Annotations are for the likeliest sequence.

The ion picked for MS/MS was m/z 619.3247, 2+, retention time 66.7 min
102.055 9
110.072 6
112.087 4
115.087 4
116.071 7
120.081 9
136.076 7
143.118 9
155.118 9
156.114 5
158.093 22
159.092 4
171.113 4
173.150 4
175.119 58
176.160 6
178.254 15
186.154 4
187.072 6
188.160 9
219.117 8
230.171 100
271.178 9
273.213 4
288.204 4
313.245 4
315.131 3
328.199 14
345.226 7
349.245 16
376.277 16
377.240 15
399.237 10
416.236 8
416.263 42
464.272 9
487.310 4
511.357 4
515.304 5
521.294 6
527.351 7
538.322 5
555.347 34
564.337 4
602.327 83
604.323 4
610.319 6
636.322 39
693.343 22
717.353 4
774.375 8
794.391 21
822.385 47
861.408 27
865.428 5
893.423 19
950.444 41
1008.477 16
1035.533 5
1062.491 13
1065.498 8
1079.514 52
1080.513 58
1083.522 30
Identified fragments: 175.12 y1; 288.20 y2; 345.23 y3; 416.26 y4; 602.33 y6; 717.35 y7; 774.38 y8; 861.41 y9; 377.24 b1; 464.27 b2; 521.29 b3; 636.32 b4; 693.34 b5; 822.39 b6; 893.42 b7; 950.44 b8; 158.09 y1-NH3; 271.18 y2-NH3; 328.20 y3-NH3; 399.24 y4-NH3; 349.25 a1; 794.39 a6; 865.43 a7; 610.32 precursor-H2O++; 143.12 internal GL-CO; 171.11 internal GL; 187.07 internal GE; 315.13 internal GEAG; 102.06 immonium E; 112.09 immonium R-NH3; 120.08 immonium F; 230.17 cleaved tag
Potential peptides:
1. (+229.16)-FSGN(+0.98)GEAGLR, 99%
Modified residues: a TMT 6/10/11-plex tag on the N-terminus and deamidation on N4 | Formula: C50[13C]4H85N14[15N]O18 | Calculated mass: 1236.6302 Da | Mass error: +3.8 ppm | Matched intensity: 65% | Backbone bonds with an ion: 9 of 9 | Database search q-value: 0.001 | From protein: Chaperone protein DnaJ (dnaJ, B8FUN3) | Residues: 232-241 | Precursor neutral mass: 1236.635 Da

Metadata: The material is from Desulfitobacterium hafniense DCB-2. The digestion used trypsin. The measurements used Orbitrap Fusion Lumos as the mass spectrometer and HCD for fragmentation.